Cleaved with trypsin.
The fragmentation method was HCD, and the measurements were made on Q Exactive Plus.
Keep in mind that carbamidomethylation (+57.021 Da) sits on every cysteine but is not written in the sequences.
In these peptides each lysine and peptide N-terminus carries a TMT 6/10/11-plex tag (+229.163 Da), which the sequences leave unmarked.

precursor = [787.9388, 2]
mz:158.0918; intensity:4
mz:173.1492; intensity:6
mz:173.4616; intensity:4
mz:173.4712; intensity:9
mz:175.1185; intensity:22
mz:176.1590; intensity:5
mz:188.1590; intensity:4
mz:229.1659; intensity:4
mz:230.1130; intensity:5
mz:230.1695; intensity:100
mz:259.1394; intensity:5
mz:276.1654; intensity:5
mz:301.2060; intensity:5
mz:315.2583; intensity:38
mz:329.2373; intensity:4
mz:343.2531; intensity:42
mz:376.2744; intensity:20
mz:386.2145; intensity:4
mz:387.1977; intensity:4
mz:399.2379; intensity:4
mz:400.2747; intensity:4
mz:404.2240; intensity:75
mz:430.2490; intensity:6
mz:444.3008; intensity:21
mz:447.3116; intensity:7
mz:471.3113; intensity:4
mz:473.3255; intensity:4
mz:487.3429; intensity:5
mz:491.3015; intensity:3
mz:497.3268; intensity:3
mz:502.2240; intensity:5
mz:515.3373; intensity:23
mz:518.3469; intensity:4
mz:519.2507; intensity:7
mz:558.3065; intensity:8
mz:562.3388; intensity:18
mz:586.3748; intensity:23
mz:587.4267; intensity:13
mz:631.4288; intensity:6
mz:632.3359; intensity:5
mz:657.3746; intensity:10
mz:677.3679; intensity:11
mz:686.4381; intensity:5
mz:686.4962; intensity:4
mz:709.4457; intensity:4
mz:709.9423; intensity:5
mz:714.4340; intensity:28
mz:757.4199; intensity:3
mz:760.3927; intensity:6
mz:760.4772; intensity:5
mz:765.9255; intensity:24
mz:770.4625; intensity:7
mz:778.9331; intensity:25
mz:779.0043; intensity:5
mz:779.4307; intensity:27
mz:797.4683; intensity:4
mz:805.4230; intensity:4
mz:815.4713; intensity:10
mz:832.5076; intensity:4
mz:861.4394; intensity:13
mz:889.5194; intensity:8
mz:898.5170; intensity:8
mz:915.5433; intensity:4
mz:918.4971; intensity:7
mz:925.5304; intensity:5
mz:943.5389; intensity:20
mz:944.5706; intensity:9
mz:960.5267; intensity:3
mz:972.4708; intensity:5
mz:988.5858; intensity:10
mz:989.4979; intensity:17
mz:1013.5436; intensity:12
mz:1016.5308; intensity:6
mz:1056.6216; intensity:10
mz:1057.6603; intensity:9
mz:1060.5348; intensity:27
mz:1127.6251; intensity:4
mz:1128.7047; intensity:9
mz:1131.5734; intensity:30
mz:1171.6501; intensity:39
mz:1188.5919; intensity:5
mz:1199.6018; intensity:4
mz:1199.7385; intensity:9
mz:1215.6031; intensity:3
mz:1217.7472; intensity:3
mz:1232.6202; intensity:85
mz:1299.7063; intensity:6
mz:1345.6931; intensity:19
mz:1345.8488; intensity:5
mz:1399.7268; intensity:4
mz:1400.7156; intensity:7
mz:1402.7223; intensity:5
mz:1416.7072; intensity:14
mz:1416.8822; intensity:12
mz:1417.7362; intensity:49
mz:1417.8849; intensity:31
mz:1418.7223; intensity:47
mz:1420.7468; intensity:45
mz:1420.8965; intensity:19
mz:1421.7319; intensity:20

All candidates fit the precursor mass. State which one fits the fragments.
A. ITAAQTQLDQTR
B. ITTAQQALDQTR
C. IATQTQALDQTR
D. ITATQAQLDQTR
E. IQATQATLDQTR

ITAAQTQLDQTR, choice A. Ion matches (b and y): 20 for A, 13 for B, 13 for C, 17 for D and 12 for E.

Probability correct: 99%
Fragment ions: y1-NH3 (158.0918), y1 (175.1185), internal QT (230.1130), tag ion (230.1695), y2-NH3 (259.1394), y2 (276.1654), a1 (315.2583), b1 (343.2531), y3-H2O (386.2145), y3-NH3 (387.1977), y3 (404.2240), b2 (444.3008), a3 (487.3429), b3-H2O (497.3268), y4-NH3 (502.2240), b3 (515.3373), y4 (519.2507), b4 (586.3748), y5 (632.3359), a5 (686.4381), b5 (714.4340), y6 (760.3927), prec-H2O++ (778.9331), prec-NH3++ (779.4307), b6-H2O (797.4683), y7 (861.4394), a7 (915.5433), b7-H2O (925.5304), b7 (943.5389), y8-NH3 (972.4708), y8 (989.4979), b8 (1056.6216), y9 (1060.5348), y10 (1131.5734), b9 (1171.6501), y11-NH3 (1215.6031), y11 (1232.6202), b10 (1299.7063)
Probably co-isolated: KVEELAAK (2+, m/z 788.01): y1 (376.2744), y2 (447.3116), y3 (518.3469), y4 (631.4288), b2 (686.4962), y5 (760.4772), y6 (889.5194), y7 (988.5858), b5 (1057.6603), b6 (1128.7047), b7 (1199.7385)